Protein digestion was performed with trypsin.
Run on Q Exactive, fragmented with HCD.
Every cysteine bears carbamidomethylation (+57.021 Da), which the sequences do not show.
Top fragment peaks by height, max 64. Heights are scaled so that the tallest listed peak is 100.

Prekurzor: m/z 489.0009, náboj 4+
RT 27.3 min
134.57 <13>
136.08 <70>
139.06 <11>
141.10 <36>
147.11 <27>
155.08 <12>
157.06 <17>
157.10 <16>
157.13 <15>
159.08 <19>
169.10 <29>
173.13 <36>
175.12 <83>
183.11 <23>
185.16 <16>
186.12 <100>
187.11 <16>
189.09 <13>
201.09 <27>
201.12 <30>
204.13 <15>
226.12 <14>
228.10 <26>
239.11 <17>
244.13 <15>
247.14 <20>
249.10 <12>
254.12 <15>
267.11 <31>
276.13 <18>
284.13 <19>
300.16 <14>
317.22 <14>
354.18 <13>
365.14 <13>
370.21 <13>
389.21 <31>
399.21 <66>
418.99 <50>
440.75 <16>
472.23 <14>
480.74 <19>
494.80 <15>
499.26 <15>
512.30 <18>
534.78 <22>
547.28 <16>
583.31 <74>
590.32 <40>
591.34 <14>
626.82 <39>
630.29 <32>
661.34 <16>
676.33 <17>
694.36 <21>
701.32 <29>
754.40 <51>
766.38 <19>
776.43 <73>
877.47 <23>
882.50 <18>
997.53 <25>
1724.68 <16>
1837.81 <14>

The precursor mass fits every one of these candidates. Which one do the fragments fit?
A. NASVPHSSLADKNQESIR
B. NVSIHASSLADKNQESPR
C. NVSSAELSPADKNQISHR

The answer is C. A count of matched b and y ions gives 3 for A, 1 for B and 11 for C.

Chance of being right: 99%
Fragment matches:
175.12: y1
186.12: a2
284.13: b3-NH3
389.21: y10+++
399.21: y3
499.26: y8++
512.30: y4
534.78: y9++
583.31: y10++
626.82: y11++
754.40: y6
882.50: y7
997.53: y8